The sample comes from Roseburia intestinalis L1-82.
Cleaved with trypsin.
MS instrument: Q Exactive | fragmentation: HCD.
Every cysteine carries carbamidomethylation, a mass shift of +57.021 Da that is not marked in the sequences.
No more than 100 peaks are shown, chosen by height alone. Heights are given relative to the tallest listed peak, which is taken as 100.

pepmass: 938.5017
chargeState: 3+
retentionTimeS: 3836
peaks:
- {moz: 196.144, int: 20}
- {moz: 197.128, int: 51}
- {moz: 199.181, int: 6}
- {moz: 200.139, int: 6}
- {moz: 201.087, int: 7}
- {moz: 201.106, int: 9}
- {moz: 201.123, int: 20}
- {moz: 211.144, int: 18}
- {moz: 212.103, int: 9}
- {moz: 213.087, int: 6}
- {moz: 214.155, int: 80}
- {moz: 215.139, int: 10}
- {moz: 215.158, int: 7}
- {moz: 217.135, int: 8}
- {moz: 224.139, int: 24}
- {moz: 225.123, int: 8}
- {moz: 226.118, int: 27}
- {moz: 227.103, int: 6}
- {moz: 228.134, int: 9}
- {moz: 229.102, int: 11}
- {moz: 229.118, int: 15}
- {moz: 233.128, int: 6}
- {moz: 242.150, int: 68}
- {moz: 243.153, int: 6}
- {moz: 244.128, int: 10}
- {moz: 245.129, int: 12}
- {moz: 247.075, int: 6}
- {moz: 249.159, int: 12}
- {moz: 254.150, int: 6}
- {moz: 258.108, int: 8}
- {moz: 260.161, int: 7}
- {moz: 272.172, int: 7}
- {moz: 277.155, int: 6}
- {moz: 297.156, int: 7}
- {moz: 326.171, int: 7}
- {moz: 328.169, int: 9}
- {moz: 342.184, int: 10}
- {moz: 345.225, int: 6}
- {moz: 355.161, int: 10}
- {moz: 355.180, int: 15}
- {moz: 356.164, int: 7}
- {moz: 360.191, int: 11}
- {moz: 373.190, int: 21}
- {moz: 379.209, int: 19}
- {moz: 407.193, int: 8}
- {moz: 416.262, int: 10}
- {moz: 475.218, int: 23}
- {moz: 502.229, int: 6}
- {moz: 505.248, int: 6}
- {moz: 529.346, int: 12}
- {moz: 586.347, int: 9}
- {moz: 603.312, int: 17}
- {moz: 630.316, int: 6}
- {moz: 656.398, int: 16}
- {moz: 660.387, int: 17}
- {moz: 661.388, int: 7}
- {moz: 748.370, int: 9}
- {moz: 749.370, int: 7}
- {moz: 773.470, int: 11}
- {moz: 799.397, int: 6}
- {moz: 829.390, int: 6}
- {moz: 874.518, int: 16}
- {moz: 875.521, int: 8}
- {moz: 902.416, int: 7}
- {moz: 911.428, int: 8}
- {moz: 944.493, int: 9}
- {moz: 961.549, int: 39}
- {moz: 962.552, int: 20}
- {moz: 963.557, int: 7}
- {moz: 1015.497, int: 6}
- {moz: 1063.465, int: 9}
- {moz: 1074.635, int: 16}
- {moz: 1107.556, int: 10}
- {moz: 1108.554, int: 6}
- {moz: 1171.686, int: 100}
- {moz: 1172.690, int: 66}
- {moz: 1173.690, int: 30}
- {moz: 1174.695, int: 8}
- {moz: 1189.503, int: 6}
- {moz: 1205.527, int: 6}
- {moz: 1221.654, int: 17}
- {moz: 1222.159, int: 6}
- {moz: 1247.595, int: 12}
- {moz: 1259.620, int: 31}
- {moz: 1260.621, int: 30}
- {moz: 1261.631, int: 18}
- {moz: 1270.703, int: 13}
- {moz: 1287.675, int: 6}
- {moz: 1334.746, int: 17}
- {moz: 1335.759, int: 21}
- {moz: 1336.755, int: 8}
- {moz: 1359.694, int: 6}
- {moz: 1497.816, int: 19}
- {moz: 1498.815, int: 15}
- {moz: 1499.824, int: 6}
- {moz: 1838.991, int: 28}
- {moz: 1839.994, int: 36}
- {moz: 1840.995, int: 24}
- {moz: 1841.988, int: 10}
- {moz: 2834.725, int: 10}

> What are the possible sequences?
QIMPVYDKPMIYYPLSTLMLAGIR
Reliability: very high

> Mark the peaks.
214.155  a2
215.158  a2+i
224.139  b2-H2O
225.123  b2-NH3
242.150  b2
243.153  b2+i
328.169  int(MPV)
342.184  int(IMP)
345.225  y3
355.180  b3-H2O
360.191  int(PVY)
373.190  b3
407.193  int(YDK)
416.262  y4
475.218  int(PVYD)
505.248  int(PMIY)
529.346  y5
586.347  y11^2
603.312  int(PVYDK)
660.387  y6
661.388  y6+i
773.470  y7
829.390  b7-H2O
874.518  y8
875.521  y8+i
961.549  y9
962.552  y9+i
963.557  y9+2i
1074.635  y10
1171.686  y11
1172.690  y11+i
1173.690  y11+2i
1174.695  y11+3i
1334.746  y12
1335.759  y12+i
1336.755  y12+2i
1497.816  y13
1498.815  y13+i
1499.824  y13+2i
1838.991  y16
1839.994  y16+i
1840.995  y16+2i
1841.988  y16+3i

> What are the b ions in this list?
b2 and b3.

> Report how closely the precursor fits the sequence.
The error is +3.7 ppm relative to the theoretical m/z of 938.4983.

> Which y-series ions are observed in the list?
y3, y4, y5, y6, y7, y8, y9, y10, y11, y12, y13 and y16.

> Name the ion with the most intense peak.
m/z 1171.686 is assigned as y11, that is, the last 11 residues (PLSTLMLAGIR), charge 1+.